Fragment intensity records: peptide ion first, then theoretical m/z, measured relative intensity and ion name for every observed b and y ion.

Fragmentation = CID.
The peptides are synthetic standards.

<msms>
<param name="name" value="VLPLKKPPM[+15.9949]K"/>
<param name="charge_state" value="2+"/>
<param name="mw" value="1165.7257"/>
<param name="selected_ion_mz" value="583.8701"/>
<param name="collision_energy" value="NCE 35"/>
<mz>213.160 276.199 294.148 310.213 340.247 372.725 388.773 391.201 423.297 429.267 437.300 477.794 488.254 510.817 534.336 551.392 616.349 679.487 744.444 776.539 857.528 873.592 954.581 1020.627</mz>
<intensity>1 1 1 1 1 1 1 1 1 1 2 100 8 1 4 2 6 3 4 1 1 1 9 1</intensity>
<label>"b2" "b5^2" "y2" "b3" "b6^2" "y6^2" "b7^2" "y3" "b4" "y7^2" "b8^2" "y8^2" "y4" "b9^2" "y9^2" "b5" "y5" "b6" "y6" "b7" "y7" "b8" "y8" "b9"</label>
</msms>

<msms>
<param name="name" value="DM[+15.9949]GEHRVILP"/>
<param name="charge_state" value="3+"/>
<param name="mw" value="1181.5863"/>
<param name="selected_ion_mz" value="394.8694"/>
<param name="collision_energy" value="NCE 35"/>
<mz>116.071 229.155 263.070 293.600 299.208 320.091 342.239 421.185 432.259 441.307 449.134 460.769 477.727 534.269 534.287 586.193 597.408 734.467 742.294 841.362 954.446</mz>
<intensity>8 2 1 1 1 1 1 1 1 1 1 4 22 100 100 1 1 1 1 1 1</intensity>
<label>"y1" "y2" "b2" "b5^2" "y5^2" "b3" "y3" "b7^2" "y7^2" "y4" "b4" "y8^2" "b8^2" "b9^2" "y9^2" "b5" "y5" "y6" "b6" "b7" "b8"</label>
</msms>

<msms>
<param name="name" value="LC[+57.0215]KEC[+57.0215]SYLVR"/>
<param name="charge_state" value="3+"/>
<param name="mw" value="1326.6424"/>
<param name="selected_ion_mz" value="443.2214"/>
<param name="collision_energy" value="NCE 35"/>
<mz>175.119 194.139 266.133 274.122 274.187 275.671 346.149 387.271 389.665 399.202 402.217 471.196 527.738 527.771 531.260 550.335 577.273 607.786 637.367 691.290 778.322 797.397 926.440 941.386 1054.470 1054.535</mz>
<intensity>8 1 4 18 18 5 4 35 9 9 4 2 67 67 10 19 5 100 7 1 2 1 1 1 1 1</intensity>
<label>"y1" "y3^2" "b4^2" "b2" "y2" "y4^2" "b5^2" "y3" "b6^2" "y6^2" "b3" "b7^2" "b8^2" "y8^2" "b4" "y4" "b9^2" "y9^2" "y5" "b5" "b6" "y6" "y7" "b7" "b8" "y8"</label>
</msms>

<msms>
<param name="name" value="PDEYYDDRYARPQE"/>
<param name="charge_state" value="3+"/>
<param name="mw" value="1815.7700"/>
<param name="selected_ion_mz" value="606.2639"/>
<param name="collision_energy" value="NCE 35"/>
<mz>213.087 265.140 276.119 342.130 373.172 382.190 460.241 505.193 517.754 527.709 529.273 575.268 600.310 609.241 644.759 656.799 668.256 722.810 738.331 763.373 771.336 783.283 802.852 835.366 860.366 898.310 919.474 1034.501 1054.411 1288.512 1312.592</mz>
<intensity>6 1 1 7 3 1 22 6 100 1 1 8 2 1 1 27 2 2 44 3 1 31 84 1 95 2 1 1 1 1 1</intensity>
<label>"b2" "y4^2" "y2" "b3" "y3" "y6^2" "y7^2" "b4" "y8^2" "b8^2" "y4" "y9^2" "y5" "b9^2" "b10^2" "y10^2" "b5" "b11^2" "y11^2" "y6" "b12^2" "b6" "y12^2" "b13^2" "y13^2" "b7" "y7" "y8" "b8" "b10" "y10"</label>
</msms>

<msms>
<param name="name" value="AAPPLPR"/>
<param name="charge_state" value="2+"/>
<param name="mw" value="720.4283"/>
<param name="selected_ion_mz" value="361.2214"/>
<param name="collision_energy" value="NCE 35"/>
<mz>143.081 175.119 241.658 272.172 290.184 325.703 337.187 385.256 450.271 482.309 547.324 579.361 650.398</mz>
<intensity>3 1 1 1 100 1 1 1 1 5 1 10 1</intensity>
<label>"b2" "y1" "y4^2" "y2" "y5^2" "y6^2" "b4" "y3" "b5" "y4" "b6" "y5" "y6"</label>
</msms>

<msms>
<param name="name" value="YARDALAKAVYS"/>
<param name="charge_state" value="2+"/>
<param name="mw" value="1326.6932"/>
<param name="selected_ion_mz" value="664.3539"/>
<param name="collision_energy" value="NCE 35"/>
<mz>235.108 269.113 368.182 391.209 439.219 445.248 480.767 506.236 530.301 547.304 567.314 577.273 582.822 611.833 638.351 690.357 751.435 761.394 822.472 889.489 937.499 960.526 1059.595 1093.600 1164.637 1222.658</mz>
<intensity>4 13 1 4 2 33 68 12 91 2 10 9 3 87 6 39 1 100 7 53 2 20 20 1 1 1</intensity>
<label>"b2" "y2" "y3" "b3" "y4" "b8^2" "b9^2" "b4" "b10^2" "y10^2" "y5" "b5" "y11^2" "b11^2" "y6" "b6" "y7" "b7" "y8" "b8" "y9" "b9" "b10" "y10" "y11" "b11"</label>
</msms>

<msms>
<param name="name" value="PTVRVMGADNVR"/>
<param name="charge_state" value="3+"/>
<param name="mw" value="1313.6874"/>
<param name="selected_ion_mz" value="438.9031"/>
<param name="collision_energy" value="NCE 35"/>
<mz>175.119 194.619 199.108 227.642 252.132 274.187 277.176 287.651 298.176 316.162 342.697 371.207 388.230 406.726 431.216 454.277 464.239 503.257 509.267 521.261 553.346 558.801 570.795 574.294 609.325 631.316 684.386 741.408 762.356 812.445 861.425 927.472 1041.515</mz>
<intensity>2 1 4 5 1 2 3 1 1 1 6 2 8 5 1 2 4 7 6 4 4 47 1 2 100 17 2 1 1 1 1 1 1</intensity>
<label>"y1" "y3^2" "b2" "b4^2" "y4^2" "y2" "b5^2" "y5^2" "b3" "y6^2" "b6^2" "b7^2" "y3" "b8^2" "y8^2" "b4" "b9^2" "y4" "y9^2" "b10^2" "b5" "y10^2" "b11^2" "y5" "y11^2" "y6" "b6" "b7" "y7" "b8" "y8" "b9" "b10"</label>
</msms>

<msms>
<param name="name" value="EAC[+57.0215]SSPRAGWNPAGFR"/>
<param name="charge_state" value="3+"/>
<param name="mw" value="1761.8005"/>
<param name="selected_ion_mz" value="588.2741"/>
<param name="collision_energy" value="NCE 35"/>
<mz>175.119 201.087 274.153 322.187 331.174 361.118 379.209 424.214 430.190 448.150 450.246 452.725 488.243 535.182 547.299 551.740 566.294 608.762 614.820 657.288 658.336 661.342 692.807 701.852 721.318 781.868 788.336 817.386 847.421 859.373 904.442 916.394 975.480 1102.474 1216.516</mz>
<intensity>1 2 13 1 6 3 4 3 6 1 4 2 3 4 37 3 6 5 100 1 36 9 2 56 1 19 1 2 1 1 1 1 1 1 1</intensity>
<label>"y1" "b2" "y5^2" "y2" "y6^2" "b3" "y3" "y7^2" "b8^2" "b4" "y4" "y8^2" "y9^2" "b5" "y5" "b10^2" "y10^2" "b11^2" "y11^2" "b12^2" "y12^2" "y6" "b13^2" "y13^2" "b14^2" "y14^2" "b7" "y15^2" "y7" "b8" "y8" "b9" "y9" "b10" "b11"</label>
</msms>

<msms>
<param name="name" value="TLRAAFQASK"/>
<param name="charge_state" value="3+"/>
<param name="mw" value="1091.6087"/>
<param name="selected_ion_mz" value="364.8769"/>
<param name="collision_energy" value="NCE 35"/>
<mz>117.576 147.113 153.095 186.124 215.139 217.124 221.642 234.145 257.161 290.658 305.182 326.177 330.695 371.240 394.724 430.243 433.241 439.746 442.277 473.759 496.288 513.314 580.309 651.346 660.383 722.383 788.441 859.478</mz>
<intensity>1 6 1 2 17 12 4 17 18 27 94 3 26 7 27 7 67 100 10 2 34 39 27 1 17 1 1 1</intensity>
<label>"y2^2" "y1" "y3^2" "b3^2" "b2" "y4^2" "b4^2" "y2" "b5^2" "y5^2" "y3" "y6^2" "b6^2" "b3" "b7^2" "b8^2" "y4" "y8^2" "b4" "b9^2" "y9^2" "b5" "y5" "y6" "b6" "y7" "b7" "b8"</label>
</msms>

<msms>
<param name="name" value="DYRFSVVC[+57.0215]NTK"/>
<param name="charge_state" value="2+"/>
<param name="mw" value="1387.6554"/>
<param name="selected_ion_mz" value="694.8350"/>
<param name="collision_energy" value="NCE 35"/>
<mz>248.160 279.098 311.155 335.153 362.203 404.205 434.222 435.199 514.237 522.234 555.790 571.258 582.267 621.302 637.322 669.299 720.371 768.367 807.403 867.436 954.471 1027.467 1110.572 1141.510 1242.557 1273.636</mz>
<intensity>1 1 1 1 1 1 1 2 1 5 1 1 1 4 100 1 1 4 2 8 2 3 1 3 2 1</intensity>
<label>"y2" "b2" "y5^2" "b5^2" "y3" "y7^2" "b7^2" "b3" "b8^2" "y4" "y9^2" "b9^2" "b4" "y5" "y10^2" "b5" "y6" "b6" "y7" "b7" "y8" "b8" "y9" "b9" "b10" "y10"</label>
</msms>